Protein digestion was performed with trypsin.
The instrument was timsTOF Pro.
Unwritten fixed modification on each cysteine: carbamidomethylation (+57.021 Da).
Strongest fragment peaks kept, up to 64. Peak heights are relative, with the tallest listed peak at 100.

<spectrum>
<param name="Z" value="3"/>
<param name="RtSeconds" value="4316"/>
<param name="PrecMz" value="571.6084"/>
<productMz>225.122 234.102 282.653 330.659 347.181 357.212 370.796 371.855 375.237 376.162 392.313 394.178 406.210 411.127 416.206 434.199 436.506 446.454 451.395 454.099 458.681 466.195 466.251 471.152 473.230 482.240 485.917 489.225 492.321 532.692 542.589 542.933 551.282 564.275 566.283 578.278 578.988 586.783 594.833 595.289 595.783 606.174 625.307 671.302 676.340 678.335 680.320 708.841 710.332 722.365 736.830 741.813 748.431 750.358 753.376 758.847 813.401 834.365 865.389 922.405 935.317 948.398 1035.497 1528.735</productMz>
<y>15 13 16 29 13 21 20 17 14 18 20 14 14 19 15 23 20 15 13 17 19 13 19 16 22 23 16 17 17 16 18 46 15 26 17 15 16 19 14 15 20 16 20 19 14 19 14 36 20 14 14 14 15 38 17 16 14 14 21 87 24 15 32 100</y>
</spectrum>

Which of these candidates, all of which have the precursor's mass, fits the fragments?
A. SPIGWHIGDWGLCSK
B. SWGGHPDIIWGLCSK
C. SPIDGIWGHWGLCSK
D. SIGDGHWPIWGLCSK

Choose A, SPIGWHIGDWGLCSK.

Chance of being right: 0.99
Ions assigned: 394.18 is y3 | 564.28 is y5 | 750.36 is y6 | 865.39 is y7 | 922.41 is y8 | 1035.50 is y9 | 586.78 is y10²⁺ | 1528.74 is y13 | 813.40 is y14²⁺ | 678.34 is b6 | 482.24 is b9²⁺ | 376.16 is y3-H2O | 671.30 is y11-NH3²⁺ | 473.23 is b9-H2O²⁺ | 566.28 is b10-H2O²⁺